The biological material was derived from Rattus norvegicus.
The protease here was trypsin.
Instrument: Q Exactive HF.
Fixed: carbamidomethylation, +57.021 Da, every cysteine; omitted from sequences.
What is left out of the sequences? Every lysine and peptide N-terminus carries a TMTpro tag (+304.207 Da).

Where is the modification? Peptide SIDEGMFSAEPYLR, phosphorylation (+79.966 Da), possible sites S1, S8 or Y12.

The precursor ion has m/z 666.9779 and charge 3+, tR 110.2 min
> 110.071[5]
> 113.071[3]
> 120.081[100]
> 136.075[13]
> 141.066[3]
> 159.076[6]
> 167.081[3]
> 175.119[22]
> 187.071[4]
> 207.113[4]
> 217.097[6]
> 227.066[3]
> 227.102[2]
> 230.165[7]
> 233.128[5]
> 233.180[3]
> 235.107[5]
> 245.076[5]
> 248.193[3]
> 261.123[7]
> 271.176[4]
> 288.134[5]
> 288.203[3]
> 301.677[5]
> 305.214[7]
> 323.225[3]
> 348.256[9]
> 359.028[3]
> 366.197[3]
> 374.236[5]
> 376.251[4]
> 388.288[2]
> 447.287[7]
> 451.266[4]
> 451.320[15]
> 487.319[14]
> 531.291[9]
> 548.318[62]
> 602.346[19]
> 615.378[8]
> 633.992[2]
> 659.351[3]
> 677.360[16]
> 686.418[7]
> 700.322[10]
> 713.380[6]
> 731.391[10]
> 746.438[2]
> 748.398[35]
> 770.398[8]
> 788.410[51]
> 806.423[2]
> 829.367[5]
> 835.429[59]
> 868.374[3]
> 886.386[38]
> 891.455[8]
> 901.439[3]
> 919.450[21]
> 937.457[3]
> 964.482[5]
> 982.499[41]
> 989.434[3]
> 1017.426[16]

Result: site S1, S(ph)IDEGMFSAEPYLR. Supporting ion data: y7 at 835.429, b5 at 886.386 and y8 at 982.499. Fit: S1, not S8. What is seen for y4 at 548.318, y7 at 835.429 and y8 at 982.499 fits S1 and does not fit Y12.

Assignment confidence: 99%
Annotation: y1 (175.119), y2 (288.203), y3 (451.266), y4 (548.318), y5 (677.360), y6 (748.398), y7 (835.429), y8 (982.499), b3 (700.322), b4 (829.367), b5 (886.386), b6 (1017.426), y2-NH3 (271.176), y4-NH3 (531.291), y5-H2O (659.351), y8-H2O (964.482), b2-H3PO4 (487.319), b3-H3PO4 (602.346), b4-H3PO4 (731.391), b5-H3PO4 (788.410), b5-H2O (868.374), b6-H3PO4 (919.450), a6 (989.434), SA-H2O internal (141.066), SA internal (159.076), EG internal (187.071), FS-CO internal (207.113), FS-H2O internal (217.097), DE-H2O internal (227.066), EP internal (227.102), PY-CO internal (233.128), FS internal (235.107), DE internal (245.076), PY internal (261.123), immonium F (120.081), immonium Y (136.075), cleaved tag (305.214)